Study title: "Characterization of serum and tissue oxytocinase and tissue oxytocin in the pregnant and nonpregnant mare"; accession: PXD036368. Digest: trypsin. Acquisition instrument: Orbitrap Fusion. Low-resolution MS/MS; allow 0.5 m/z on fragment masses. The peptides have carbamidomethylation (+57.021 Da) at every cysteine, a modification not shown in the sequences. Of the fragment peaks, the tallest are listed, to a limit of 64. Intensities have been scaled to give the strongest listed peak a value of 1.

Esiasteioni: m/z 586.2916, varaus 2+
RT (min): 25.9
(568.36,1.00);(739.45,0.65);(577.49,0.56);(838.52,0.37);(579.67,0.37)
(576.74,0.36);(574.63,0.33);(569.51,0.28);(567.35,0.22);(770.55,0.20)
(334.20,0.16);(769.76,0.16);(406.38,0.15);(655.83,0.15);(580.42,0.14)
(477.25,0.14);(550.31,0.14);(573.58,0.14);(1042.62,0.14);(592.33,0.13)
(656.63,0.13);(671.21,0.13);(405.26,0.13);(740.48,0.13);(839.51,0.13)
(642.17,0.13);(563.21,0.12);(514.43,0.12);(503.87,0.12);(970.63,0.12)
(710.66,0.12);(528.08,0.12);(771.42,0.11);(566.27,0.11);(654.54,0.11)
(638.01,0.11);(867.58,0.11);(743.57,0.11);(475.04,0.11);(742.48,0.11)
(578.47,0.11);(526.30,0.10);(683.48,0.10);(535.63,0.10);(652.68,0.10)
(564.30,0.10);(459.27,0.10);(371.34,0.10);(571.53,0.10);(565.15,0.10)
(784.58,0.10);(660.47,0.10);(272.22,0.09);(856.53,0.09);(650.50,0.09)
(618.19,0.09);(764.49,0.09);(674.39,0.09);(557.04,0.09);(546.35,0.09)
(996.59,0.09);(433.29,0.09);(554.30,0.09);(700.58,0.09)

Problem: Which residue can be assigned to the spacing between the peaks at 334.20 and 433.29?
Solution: The two peaks differ by 99.09; this matches valine (V), residue mass 99.07.

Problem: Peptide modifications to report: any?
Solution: No, nothing to report.

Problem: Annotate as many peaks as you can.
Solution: {"y4": 406.38, "y5": 477.25, "y6": 592.33, "y7": 739.45, "y8": 838.52, "b3": 334.20, "b4": 433.29, "a4": 405.26, "precursor-H2O²⁺": 577.49, "y7 M+1": 740.48, "y8 M+1": 839.51}

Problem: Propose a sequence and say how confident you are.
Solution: YGIVFDAGSSR [very high]

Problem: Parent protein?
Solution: apyrase (ENTPD3, F6RBQ4), residues 57 to 67.

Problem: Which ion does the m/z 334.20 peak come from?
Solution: It is b3 at m/z 334.20: the first 3 residues (YGI), charge 1+.

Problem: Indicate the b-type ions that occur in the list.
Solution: b3 and b4.

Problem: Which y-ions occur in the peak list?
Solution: y4, y5, y6, y7 and y8.